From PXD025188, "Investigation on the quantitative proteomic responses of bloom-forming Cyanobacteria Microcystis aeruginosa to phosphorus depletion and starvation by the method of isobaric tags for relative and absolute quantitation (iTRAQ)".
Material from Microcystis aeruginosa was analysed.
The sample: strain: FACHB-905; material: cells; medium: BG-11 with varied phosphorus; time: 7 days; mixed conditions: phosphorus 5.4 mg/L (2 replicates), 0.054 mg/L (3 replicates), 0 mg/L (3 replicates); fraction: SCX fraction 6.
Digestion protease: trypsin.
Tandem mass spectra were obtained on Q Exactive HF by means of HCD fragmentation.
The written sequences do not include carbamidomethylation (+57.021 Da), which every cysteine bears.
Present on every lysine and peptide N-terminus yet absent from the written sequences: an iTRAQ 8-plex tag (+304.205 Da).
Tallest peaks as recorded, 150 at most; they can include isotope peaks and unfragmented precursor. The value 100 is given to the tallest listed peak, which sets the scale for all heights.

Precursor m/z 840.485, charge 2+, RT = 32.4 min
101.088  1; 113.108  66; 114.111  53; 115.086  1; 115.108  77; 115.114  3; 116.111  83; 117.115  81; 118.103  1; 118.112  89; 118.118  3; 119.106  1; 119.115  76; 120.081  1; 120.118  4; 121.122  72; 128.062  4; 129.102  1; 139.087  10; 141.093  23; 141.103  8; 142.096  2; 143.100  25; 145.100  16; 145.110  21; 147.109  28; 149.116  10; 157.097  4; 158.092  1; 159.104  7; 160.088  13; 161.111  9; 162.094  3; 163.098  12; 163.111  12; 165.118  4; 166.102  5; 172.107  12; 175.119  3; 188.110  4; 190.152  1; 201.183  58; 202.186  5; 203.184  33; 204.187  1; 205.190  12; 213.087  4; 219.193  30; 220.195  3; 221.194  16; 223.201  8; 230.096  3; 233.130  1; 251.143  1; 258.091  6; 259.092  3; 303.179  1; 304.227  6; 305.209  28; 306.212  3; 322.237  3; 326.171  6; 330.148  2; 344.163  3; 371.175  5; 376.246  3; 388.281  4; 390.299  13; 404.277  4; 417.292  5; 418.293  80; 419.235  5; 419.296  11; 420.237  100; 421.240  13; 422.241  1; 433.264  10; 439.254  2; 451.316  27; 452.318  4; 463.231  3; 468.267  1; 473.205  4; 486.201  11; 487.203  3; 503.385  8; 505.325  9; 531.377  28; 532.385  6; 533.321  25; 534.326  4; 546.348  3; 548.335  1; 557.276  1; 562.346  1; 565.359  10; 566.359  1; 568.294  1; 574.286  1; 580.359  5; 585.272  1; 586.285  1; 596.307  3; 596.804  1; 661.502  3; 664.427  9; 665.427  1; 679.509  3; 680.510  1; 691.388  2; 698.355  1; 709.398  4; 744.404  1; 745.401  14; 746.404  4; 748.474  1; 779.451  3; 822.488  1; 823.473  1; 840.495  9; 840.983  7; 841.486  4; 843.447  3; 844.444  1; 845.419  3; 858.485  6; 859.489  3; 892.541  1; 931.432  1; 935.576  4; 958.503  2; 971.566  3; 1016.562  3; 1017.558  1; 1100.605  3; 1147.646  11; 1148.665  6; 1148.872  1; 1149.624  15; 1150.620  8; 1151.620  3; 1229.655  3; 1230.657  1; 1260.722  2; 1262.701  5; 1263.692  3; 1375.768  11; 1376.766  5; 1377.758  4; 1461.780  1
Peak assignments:
y1 +K 451.316
y2 +E 580.359
y3 +E 709.398
y4 +L 822.488
y5 +I 935.576
y7 +PD 1147.646
y8 +I 1260.722
b1 +D 420.237
b2 +I 533.321
b4 +PD 745.401
b5 +I 858.485
b6 +L 971.566
b7 +E 1100.605
b8 +E 1229.655
y2-H2O 562.346
y3-H2O 691.388
a2 505.325
internal-IPD 326.171
internal-IPDI 439.254
internal-PDILE 568.294
cleaved tag 305.209
tag reporter 113.108
tag reporter 114.111
tag reporter 115.108
tag reporter 115.114
tag reporter 116.111
tag reporter 117.115
tag reporter 118.103
tag reporter 118.112
tag reporter 118.118
tag reporter 119.106
tag reporter 119.115
tag reporter 120.118
tag reporter 121.122
cleaved tag isotope 306.212
b1 isotope 421.240
b1 2nd isotope 422.241
y1 isotope 452.318
b2 isotope 534.326
b4 isotope 746.404
b5 isotope 859.489
b8 isotope 1230.657
Sequences that fit: {"DIPDILEEK": "99%"}
Share of listed intensity explained: 53%
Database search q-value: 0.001
Protein match: ATP-dependent Clp protease ATPase subunit (MAE_59550, B0JJ69)
Organism: Microcystis aeruginosa
Measured neutral mass: 1678.955 Da